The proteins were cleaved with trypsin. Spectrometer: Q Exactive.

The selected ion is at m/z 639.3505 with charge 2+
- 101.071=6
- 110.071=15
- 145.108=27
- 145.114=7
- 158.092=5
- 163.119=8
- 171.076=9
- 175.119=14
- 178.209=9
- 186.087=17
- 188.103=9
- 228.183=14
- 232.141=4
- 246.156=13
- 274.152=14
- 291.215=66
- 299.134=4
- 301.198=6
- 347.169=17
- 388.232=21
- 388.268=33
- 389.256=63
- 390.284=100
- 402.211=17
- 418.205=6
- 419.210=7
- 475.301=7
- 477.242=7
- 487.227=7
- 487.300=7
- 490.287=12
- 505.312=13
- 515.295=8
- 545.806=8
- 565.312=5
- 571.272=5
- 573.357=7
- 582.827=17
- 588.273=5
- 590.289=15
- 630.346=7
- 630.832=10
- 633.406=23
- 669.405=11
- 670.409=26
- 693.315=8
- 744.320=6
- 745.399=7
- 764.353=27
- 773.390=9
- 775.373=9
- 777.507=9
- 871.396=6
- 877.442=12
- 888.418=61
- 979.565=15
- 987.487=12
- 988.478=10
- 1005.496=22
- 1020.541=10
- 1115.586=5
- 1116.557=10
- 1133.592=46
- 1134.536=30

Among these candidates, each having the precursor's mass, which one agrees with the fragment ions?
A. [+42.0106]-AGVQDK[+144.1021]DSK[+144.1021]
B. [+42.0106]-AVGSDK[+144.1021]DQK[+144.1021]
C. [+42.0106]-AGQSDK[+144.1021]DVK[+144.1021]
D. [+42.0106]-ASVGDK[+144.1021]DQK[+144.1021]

[+42.0106]-AGQSDK[+144.1021]DVK[+144.1021], choice C.

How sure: almost certain, 99%
Marked peaks: 291.215 is y1 | 390.284 is y2 | 505.312 is y3 | 777.507 is y4 | 389.256 is y4++ | 979.565 is y6 | 490.287 is y6++ | 582.827 is y8++ | 171.076 is b2 | 299.134 is b3 | 773.390 is b6 | 888.418 is b7 | 987.487 is b8 | 487.300 is y3-H2O | 545.806 is y7-NH3++ | 871.396 is b7-NH3 | 745.399 is a6 | 630.346 is precursor-H2O++ | 630.832 is precursor-NH3++ | 158.092 is internal-GQ-CO | 186.087 is internal-GQ | 388.232 is internal-DK[+144.1021] | 590.289 is internal-SDK[+144.1021]D | 101.071 is imm. Q | 145.108 is cleaved tag